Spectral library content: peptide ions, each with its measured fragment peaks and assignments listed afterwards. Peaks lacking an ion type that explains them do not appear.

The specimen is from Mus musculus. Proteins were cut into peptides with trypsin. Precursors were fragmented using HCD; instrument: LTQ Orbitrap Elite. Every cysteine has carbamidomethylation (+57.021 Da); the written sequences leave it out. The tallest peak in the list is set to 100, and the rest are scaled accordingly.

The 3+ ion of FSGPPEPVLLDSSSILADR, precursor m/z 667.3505
120.081 100 imm. F
127.086 37 int(GP-CO)
155.081 24 int(GP)
169.134 67 int(PV-CO)
175.118 70 y1
197.128 40 int(PV)
201.124 46 int(SI)
227.102 32 int(PE)
229.119 23 int(LD)
310.211 39 int(PVL)
361.184 55 y3
474.268 79 y4
587.350 38 y5
615.278 49 b6
674.381 38 y6
761.414 46 y7
811.394 39 b8
848.435 59 y8
924.479 45 b9
945.458 32 y9-H2O
963.480 88 y9
1076.560 34 y10
Confidence in the match: high

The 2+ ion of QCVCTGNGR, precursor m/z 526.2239
175.119 36 y1
272.070 58 b2-NH3
403.205 36 y4
504.254 58 y5
517.219 37 prec-H2O++
664.285 100 y6
763.354 73 y7
Confidence in the match: high

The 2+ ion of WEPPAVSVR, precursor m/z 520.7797
141.102 7 int(PA-CO)
159.091 16 imm. W
169.097 7 int(PA)
175.118 21 y1
268.165 5 int(PAV)
288.133 13 a2
314.692 24 y6++
316.128 14 b2
363.218 44 y7++
365.217 4 int(PPAV)
460.288 9 y4
531.324 20 y5
628.377 72 y6
708.403 7 y7-NH3
725.429 100 y7
Confidence in the match: high

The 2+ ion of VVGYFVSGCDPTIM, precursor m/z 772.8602
120.081 93 imm. F
136.076 57 imm. Y
150.059 43 y1
171.149 66 a2
199.143 45 b2
256.164 53 b3
263.142 53 y2
368.158 43 int(GYF)
420.121 62 int(SGCD)
461.247 31 y4
467.231 82 int(VGYF)
538.303 53 a5
566.300 100 b5
665.362 51 b6
809.421 33 b8
1084.464 44 b10
Confidence in the match: high